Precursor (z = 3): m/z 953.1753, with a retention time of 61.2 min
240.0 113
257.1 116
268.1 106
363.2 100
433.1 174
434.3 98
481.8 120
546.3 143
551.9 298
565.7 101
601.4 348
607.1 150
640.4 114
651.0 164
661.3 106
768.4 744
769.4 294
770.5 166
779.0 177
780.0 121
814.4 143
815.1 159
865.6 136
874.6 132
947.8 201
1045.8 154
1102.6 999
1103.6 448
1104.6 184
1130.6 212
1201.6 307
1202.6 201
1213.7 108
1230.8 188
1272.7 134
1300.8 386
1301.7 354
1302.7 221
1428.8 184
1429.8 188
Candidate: (-17.03)-QRPFQQPPPAAVQQAQPMSQITGLKK - 99%
Mods: cyclisation to pyroglutamate on the N-terminus; Theoretical neutral mass: 2856.5069 Da; Explained intensity: 83%; Cleavages seen: 14 of 25; Protein's organism: Mus musculus; Observed mass: 2856.504 Da; Order taken from the database: Q1-R2, P3-Q5, P9-A10, P17-M18, S19-I21, T22-K26
Annotation:
240.0 113 ?
257.1 116 b4++ or y2-H2O
268.1 106 b2
363.2 100 ?
433.1 174 b7++
434.3 98 ?
481.8 120 b8++
546.3 143 y5
551.9 298 y10++
565.7 101 b10++
601.4 348 b11++
607.1 150 ?
640.4 114 b5
651.0 164 b12++
661.3 106 ?
768.4 744 b6
769.4 294 b6 isotope
770.5 166 ?
779.0 177 b14++
780.0 121 ?
814.4 143 b15++
815.1 159 ?
865.6 136 ?
874.6 132 y8
947.8 201 ?
1045.8 154 y20++
1102.6 999 y10
1103.6 448 y10 isotope
1104.6 184 ?
1130.6 212 b10
1201.6 307 b11
1202.6 201 b11 isotope
1213.7 108 y11-NH3
1230.8 188 y11
1272.7 134 a12
1300.8 386 b12
1301.7 354 y12
1302.7 221 y12 isotope
1428.8 184 b13
1429.8 188 y13

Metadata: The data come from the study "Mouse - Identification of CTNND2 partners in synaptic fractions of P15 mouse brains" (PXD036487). The sample under study is from Mus musculus. Conditions of this sample: strain: Swiss; material: brain synaptic membrane fraction; time: postnatal day 15. The digest was prepared with trypsin. Tandem mass spectra were obtained on Orbitrap Fusion by means of HCD fragmentation. Fragments were measured at unit resolution, so match them within 0.5 m/z.